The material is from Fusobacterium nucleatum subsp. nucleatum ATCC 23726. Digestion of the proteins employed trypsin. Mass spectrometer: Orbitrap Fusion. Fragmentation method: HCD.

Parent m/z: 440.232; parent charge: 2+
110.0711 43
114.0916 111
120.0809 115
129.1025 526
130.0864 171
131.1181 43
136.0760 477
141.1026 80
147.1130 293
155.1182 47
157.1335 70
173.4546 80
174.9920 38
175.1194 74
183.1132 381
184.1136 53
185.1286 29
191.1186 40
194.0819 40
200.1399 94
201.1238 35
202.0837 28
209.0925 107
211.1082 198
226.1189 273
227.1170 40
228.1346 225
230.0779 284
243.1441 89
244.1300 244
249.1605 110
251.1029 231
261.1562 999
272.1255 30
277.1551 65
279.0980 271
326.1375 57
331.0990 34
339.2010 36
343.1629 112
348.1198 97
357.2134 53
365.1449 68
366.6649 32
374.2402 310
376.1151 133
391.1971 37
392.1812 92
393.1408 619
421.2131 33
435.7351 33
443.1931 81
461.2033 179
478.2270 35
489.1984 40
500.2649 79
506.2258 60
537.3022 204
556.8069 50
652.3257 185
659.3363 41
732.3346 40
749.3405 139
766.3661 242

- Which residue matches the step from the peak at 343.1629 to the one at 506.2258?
  That is a gap of 163.0629, so it matches tyrosine (Y) (residue mass 163.0633).

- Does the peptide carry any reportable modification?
  No, none.

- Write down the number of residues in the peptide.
  7 residues.

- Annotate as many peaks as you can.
  129.10: y1-H2O | 130.09: y1-NH3 | 136.08: immonium Y | 147.11: y1 | 200.14: a2 | 202.08: int. ND-CO | 211.11: b2-NH3 | 228.13: b2 | 230.08: int. ND | 243.14: y2-H2O | 244.13: y2-NH3 | 249.16: int. YI-CO | 251.10: int. DY-CO | 261.16: y2 | 277.16: int. YI | 279.10: int. DY | 326.14: b3-NH3 | 343.16: b3 | 357.21: y3-NH3 | 374.24: y3 | 391.20: int. YIN | 392.18: int. DYI | 393.14: int. NDY | 478.23: a4 | 489.20: b4-NH3 | 506.23: b4 | 537.30: y4 | 652.33: y5 | 749.34: y6-NH3

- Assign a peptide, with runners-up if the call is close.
  1) LNDYINK - 0.99

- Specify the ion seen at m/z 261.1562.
  Ion: y2. m/z: 261.1562. Corresponds to the last 2 residues (NK), charge 1+.